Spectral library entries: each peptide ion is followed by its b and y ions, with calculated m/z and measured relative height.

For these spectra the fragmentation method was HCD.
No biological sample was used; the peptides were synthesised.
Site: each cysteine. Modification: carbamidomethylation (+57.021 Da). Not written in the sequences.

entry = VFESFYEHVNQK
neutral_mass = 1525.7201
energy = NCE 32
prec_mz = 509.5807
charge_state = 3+
Mass	Abund	Ion
147.113	33.1	y1
247.144	60.2	b2
275.171	14.2	y2
313.174	11.8	y5++
376.187	2.2	b3
377.696	5.7	y6++
389.214	77.2	y3
459.227	53.3	y7++
463.219	1.4	b4
488.283	59.6	y4
532.762	54.4	y8++
576.278	100.0	y9++
625.342	99.4	y5
640.799	55.4	y10++
714.333	40.2	y11++
754.384	70.6	y6
917.448	91.9	y7
1039.452	4.9	b8
1064.516	29.5	y8
1151.548	49.7	y9
1280.591	5.0	y10

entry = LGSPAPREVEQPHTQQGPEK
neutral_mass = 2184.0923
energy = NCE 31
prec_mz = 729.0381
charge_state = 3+
Mass	Abund	Ion
147.113	47.6	y1
171.113	38.5	b2
258.145	25.7	b3
373.208	11.0	y3
430.230	32.7	y4
462.730	13.1	y8++
511.257	98.7	y9++
686.347	38.6	y6
699.860	9.8	b13++
750.384	10.7	b14++
787.394	69.7	y7
814.413	23.0	b15++
878.442	29.9	b16++
880.440	27.8	y15++
906.953	36.9	b17++
924.453	35.7	y8
955.479	11.9	b18++
964.485	56.5	y17++
1008.001	10.4	y18++
1020.001	30.9	b19++
1021.506	60.4	y9
1036.511	100.0	y19++
1164.601	80.5	b11

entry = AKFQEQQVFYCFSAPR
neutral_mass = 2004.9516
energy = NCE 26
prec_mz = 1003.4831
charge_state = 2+
Mass	Abund	Ion
200.139	14.4	b2
272.172	31.5	y2
343.209	18.0	y3
347.208	10.2	b3
430.241	19.2	y4
475.266	8.6	b4
577.309	18.9	y5
604.309	18.3	b5
732.367	12.6	b6
737.340	41.5	y6
830.383	3.3	y13++
860.426	16.9	b7
900.403	59.6	y7
903.917	18.5	y14++
959.495	42.6	b8
967.965	13.4	y15++
1047.472	100.0	y8
1106.563	16.5	b9
1146.540	48.1	y9
1269.626	13.4	b10
1274.599	37.6	y10
1402.657	30.6	y11
1531.700	19.1	y12
1659.758	4.5	y13

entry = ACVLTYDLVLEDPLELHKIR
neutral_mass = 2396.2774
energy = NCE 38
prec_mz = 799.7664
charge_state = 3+
Mass	Abund	Ion
175.119	14.9	y1
232.075	85.0	b2
288.203	8.0	y2
331.143	30.9	b3
398.245	2.4	y6++
416.298	10.5	y3
444.228	2.7	b4
503.314	16.5	y8++
545.275	2.1	b5
553.357	12.7	y4
560.827	2.8	y9++
625.349	2.5	y10++
666.441	16.8	y5
681.891	5.2	y11++
731.425	2.8	y12++
795.484	10.2	y6
908.568	4.7	y7
1005.620	100.0	y8
1120.647	24.4	y9
1249.690	28.6	y10
1362.774	40.4	y11
1461.842	12.3	y12
1574.927	3.1	y13
1689.953	3.4	y14